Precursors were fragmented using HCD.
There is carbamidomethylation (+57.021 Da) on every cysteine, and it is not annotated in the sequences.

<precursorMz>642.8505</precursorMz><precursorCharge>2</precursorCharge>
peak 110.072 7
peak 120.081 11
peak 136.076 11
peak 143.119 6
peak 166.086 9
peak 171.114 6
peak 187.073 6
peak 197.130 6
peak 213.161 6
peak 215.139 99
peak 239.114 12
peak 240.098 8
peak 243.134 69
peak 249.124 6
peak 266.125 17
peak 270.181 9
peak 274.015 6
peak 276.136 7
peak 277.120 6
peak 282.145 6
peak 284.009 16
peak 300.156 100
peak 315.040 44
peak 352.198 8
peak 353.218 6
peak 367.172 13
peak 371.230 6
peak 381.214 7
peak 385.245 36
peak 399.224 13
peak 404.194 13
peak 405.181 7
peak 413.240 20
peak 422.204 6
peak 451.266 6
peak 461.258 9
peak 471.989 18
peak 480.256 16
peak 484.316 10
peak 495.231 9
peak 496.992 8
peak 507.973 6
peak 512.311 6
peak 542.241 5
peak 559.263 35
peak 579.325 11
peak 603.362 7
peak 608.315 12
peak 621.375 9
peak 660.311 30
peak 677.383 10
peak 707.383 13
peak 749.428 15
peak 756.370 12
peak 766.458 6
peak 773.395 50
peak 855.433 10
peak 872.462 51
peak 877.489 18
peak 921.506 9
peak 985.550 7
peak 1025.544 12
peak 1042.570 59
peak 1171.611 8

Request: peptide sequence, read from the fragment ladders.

The precursor's neutral mass is 1283.686 Da, given m/z 642.8505 and charge 2+.

From the C-terminus, the y series, with water plus one proton (19.018) as its origin:
y1 166.086: +147.068 = F
y3 422.204: +256.118 = a mass that would fit Q + Q
y4 559.263: +137.059 = H
y5 660.311: +101.048 = T
y6 773.395: +113.084 = L/I
y7 872.462: +99.067 = V
y8 985.550: +113.088 = L/I
y9 1042.570: +57.020 = G
y10 1171.611: +129.041 = E
Taking the last y ion from MH+ leaves 113.08 = L/I

b series | from N-terminus | start H+ (1.007):
b2 243.134: +242.127 = possibly E + L/I, or K + N (order not shown)
b3 300.156: +57.022 = G
b4 413.240: +113.084 = L/I
b5 512.311: +99.071 = V

Combined: LEGLVLTH[256.118]F. These steps give only the mass of each gap. L = Leu or Ile.

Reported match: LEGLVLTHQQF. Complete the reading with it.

256.118 Da is QQ, whose residues add up to 256.117.
Whole peptide: calculated 1283.687 Da, measured 1283.686.

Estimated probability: 99%
Identified fragments: y1 (166.09); y3 (422.20); y4 (559.26); y5 (660.31); y6 (773.40); y7 (872.46); y8 (985.55); y9 (1042.57); y10 (1171.61); b2 (243.13); b3 (300.16); b4 (413.24); b5 (512.31); y2-H2O (276.14); y2-NH3 (277.12); y3-H2O (404.19); y3-NH3 (405.18); y4-NH3 (542.24); y6-NH3 (756.37); y7-NH3 (855.43); y9-NH3 (1025.54); b3-H2O (282.15); a2 (215.14); a4 (385.25); a5 (484.32); int GL-CO (143.12); int GL (171.11); int EG (187.07); int LV (213.16); int TH (239.11); int HQ (266.13); int GLV (270.18); int LTH (352.20); int THQ (367.17); int EGLV (399.22); int VLTH (451.27); int LTHQ (480.26); int THQQ (495.23); Imm-H (110.07); Imm-F (120.08)